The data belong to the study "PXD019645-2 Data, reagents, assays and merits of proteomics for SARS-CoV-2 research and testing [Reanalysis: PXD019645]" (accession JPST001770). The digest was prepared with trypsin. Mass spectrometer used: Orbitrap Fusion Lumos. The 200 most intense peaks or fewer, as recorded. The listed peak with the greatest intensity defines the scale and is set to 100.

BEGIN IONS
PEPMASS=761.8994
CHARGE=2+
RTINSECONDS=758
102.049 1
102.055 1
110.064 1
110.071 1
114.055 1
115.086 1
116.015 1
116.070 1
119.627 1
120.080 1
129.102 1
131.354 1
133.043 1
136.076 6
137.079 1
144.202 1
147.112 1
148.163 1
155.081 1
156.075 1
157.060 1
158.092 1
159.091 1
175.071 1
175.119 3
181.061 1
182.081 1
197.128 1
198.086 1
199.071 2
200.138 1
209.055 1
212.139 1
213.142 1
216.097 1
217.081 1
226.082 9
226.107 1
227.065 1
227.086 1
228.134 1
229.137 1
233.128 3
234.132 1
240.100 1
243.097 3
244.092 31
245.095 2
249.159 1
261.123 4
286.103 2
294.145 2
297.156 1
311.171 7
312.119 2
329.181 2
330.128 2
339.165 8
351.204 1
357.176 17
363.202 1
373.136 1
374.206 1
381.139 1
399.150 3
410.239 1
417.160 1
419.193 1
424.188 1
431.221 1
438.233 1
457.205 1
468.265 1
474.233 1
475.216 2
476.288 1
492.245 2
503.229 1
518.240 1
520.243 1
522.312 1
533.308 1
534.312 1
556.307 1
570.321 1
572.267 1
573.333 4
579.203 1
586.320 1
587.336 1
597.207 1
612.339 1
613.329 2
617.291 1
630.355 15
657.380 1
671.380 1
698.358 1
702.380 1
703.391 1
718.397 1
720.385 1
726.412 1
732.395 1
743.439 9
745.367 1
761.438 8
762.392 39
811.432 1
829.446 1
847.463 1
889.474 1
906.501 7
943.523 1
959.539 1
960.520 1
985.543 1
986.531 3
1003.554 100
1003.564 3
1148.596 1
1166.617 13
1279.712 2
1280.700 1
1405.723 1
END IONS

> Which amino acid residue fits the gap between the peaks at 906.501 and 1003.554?
They sit 97.053 apart, and that matches proline (P) (residue mass 97.053).

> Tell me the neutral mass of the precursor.
Neutral mass: 1521.784 Da; formula: (m/z − 1.00728) × 2.

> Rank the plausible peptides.
ENLYPYLGPSTLR
Confidence: 0.99
Not ruled out: n/a

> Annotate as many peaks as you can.
175.119 is y1 | 573.333 is y5 | 630.355 is y6 | 743.439 is y7 | 906.501 is y8 | 1003.554 is y9 | 1166.617 is y10 | 1279.712 is y11 | 244.092 is b2 | 357.176 is b3 | 520.243 is b4 | 617.291 is b5 | 158.092 is y1-NH3 | 556.307 is y5-NH3 | 612.339 is y6-H2O | 613.329 is y6-NH3 | 726.412 is y7-NH3 | 889.474 is y8-NH3 | 985.543 is y9-H2O | 986.531 is y9-NH3 | 226.082 is b2-H2O | 227.065 is b2-NH3 | 339.165 is b3-H2O | 102.055 is a1 | 216.097 is a2 | 329.181 is a3 | 492.245 is a4 | 155.081 is int. GP | 200.138 is int. NL-CO | 228.134 is int. NL | 233.128 is int. YP-CO | 261.123 is int. YP | 374.206 is int. LYP | 424.188 is int. YPY | 136.076 is immonium Y | 137.079 is immonium Y iso1 | 227.086 is b2-H2O iso1 | 229.137 is int. NL iso1 | 234.132 is int. YP-CO iso1 | 245.095 is b2 iso1

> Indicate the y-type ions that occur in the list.
y1, y5, y6, y7, y8, y9, y10 and y11.

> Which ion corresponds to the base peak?
The peak at m/z 1003.554 comes from y9, that is, the last 9 residues (PYLGPSTLR), charge 1+.